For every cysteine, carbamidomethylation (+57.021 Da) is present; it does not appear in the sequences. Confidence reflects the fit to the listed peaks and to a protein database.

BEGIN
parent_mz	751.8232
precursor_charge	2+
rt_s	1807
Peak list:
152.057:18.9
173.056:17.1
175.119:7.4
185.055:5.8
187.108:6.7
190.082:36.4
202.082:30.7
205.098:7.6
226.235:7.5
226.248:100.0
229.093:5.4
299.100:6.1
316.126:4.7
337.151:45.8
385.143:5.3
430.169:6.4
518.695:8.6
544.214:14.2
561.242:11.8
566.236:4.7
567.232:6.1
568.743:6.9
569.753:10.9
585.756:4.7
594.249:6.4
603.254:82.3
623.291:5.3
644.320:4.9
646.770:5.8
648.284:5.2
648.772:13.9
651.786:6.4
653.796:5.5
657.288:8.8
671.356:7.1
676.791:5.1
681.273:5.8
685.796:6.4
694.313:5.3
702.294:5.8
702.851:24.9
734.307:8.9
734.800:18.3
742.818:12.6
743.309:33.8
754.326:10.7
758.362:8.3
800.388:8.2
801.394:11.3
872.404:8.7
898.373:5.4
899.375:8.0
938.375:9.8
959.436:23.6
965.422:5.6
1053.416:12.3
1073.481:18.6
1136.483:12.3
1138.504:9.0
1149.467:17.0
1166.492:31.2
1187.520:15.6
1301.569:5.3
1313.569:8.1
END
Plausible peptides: {"SNNNNSNNHGIFGN": "secure, 99%"}
Modifications: none
Molecular formula: C59H87N23O24
Monoisotopic mass: 1501.6294 Da
Precursor neutral mass: 1501.632 Da
Interpreted peaks: 190.08 -> y2, 337.15 -> y3, 644.32 -> y6, 758.36 -> y7, 872.40 -> y8, 959.44 -> y9, 1073.48 -> y10, 1187.52 -> y11, 1301.57 -> y12, 202.08 -> b2, 316.13 -> b3, 430.17 -> b4, 544.21 -> b5, 1053.42 -> b10, 1166.49 -> b11, 1313.57 -> b12, 657.29 -> b12²⁺, 685.80 -> b13²⁺, 173.06 -> y2-NH3, 585.76 -> y11-NH3²⁺, 185.06 -> b2-NH3, 299.10 -> b3-NH3, 518.70 -> b10-NH3²⁺, 1149.47 -> b11-NH3, 648.28 -> b12-H2O²⁺, 648.77 -> b12-NH3²⁺, 676.79 -> b13-H2O²⁺, 1138.50 -> a11, 742.82 -> precursor-H2O²⁺, 743.31 -> precursor-NH3²⁺, 205.10 -> FG internal, 229.09 -> NN internal

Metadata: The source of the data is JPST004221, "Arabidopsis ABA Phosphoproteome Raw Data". Species: Arabidopsis thaliana. Sample details: strain: Col-0; genotype: wild type; material: root; treatment: abscisic acid (ABA); dose: 50 µM; time: 0 min; extract: phosphopeptide enrichment (HAMMOC). Peptides were produced with trypsin as the protease. Instrument and fragmentation method: Q Exactive, HCD.